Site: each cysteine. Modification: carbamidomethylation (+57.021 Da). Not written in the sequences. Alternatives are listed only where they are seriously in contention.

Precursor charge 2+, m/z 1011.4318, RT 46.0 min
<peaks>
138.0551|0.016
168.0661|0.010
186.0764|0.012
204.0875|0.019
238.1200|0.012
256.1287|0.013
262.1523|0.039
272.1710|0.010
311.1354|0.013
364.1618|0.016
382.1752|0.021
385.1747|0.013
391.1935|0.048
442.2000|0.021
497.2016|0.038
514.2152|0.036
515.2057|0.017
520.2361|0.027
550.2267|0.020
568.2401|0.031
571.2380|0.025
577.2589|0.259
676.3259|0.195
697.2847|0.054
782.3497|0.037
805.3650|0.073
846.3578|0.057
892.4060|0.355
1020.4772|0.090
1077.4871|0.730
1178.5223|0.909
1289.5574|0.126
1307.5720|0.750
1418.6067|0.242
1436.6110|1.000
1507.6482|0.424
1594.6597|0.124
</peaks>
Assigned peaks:
m/z 262.1523: y2
m/z 391.1935: y3
m/z 520.2361: y4
m/z 577.2589: y5
m/z 676.3259: y6
m/z 805.3650: y7
m/z 892.4060: y8
m/z 1020.4772: y9
m/z 1077.4871: y10
m/z 1178.5223: y11
m/z 1307.5720: y12
m/z 1436.6110: y13
m/z 1507.6482: y14
m/z 1594.6597: y15
m/z 846.3578: y16²⁺
m/z 515.2057: b6
m/z 1289.5574: y12-H2O
m/z 1418.6067: y13-H2O
m/z 497.2016: b6-H2O
m/z 568.2401: b7-H2O
m/z 697.2847: b8-H2O
m/z 238.1200: internal PSA-H2O
m/z 256.1287: internal PSA
m/z 385.1747: internal PSAE
m/z 514.2152: internal PSAEE
Proposed sequence: ADSGPSAEETGQSEVGEESR [99%]
Modified residues: none; Chemical formula: C78H124N24O39; Calculated mass: 2020.8458 Da; Mass error: +1.6 ppm; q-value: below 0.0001; Protein match: Chloroquine resistance marker (BN1205_068900, B9Q8D8); Observed mass: 2020.849 Da; Residues the ladder does not order: A1-G4, S19-R20

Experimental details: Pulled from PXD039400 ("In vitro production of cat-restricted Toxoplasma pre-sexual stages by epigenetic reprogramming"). The study's record names Homo sapiens and Toxoplasma gondii RH. Conditions of this sample: strain: RH AP2XII-1 mAID / AP2XI-2 mAID; material: infected human foreskin fibroblast cells; genotype: AP2XII-1 and AP2XI-2 conditional double knockdown (auxin-inducible degron); treatment: indole-3-acetic acid (AP2 depletion); time: 48 h; medium: DMEM with 10% fetal bovine serum. Protease for the digest: trypsin. The peptides were measured on Q Exactive HF.